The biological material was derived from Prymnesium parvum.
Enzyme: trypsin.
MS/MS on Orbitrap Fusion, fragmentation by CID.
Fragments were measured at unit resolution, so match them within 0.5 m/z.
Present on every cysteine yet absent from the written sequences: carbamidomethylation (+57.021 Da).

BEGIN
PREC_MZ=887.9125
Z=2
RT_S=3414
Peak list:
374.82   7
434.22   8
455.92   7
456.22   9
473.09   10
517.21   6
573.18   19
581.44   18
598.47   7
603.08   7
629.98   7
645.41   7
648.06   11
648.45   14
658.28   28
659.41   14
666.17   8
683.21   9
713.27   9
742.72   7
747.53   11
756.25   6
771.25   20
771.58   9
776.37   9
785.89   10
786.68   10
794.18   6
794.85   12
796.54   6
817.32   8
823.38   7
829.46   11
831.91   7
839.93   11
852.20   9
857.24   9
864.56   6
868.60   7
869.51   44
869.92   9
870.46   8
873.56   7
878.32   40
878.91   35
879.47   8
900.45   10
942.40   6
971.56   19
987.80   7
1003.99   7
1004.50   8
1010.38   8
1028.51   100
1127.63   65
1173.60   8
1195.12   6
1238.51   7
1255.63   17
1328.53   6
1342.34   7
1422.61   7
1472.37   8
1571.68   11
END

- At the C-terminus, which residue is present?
  Residue: lysine (K).

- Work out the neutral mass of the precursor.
  1773.810 Da, obtained as 2 × (m/z − 1.00728).

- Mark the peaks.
  y4 = 434.22; y6 +SH = 658.28; y7 +L = 771.25; y8 +E = 900.45; y9 +A = 971.56; y10 +G = 1028.51; y11 +V = 1127.63; y12 +Q = 1255.63; y15++ +SDM = 794.85; b6 = 648.45; b7 +V = 747.53; b10 +GAE = 1004.50; b15 = 1571.68; y12-NH3 = 1238.51; y16-H2O++ = 829.46; b9-H2O = 857.24; a8 = 776.37; prec-H2O++ = 878.91; y6 isotope = 659.41

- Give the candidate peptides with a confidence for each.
  1) VSSDMQVGAELSHETGK, probability 0.99

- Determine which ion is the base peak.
  m/z 1028.51, ion y10, the last 10 residues (GAELSHETGK), charge 1+.

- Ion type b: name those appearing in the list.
  b6, b7, b10 and b15.

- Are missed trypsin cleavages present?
  Zero missed sites.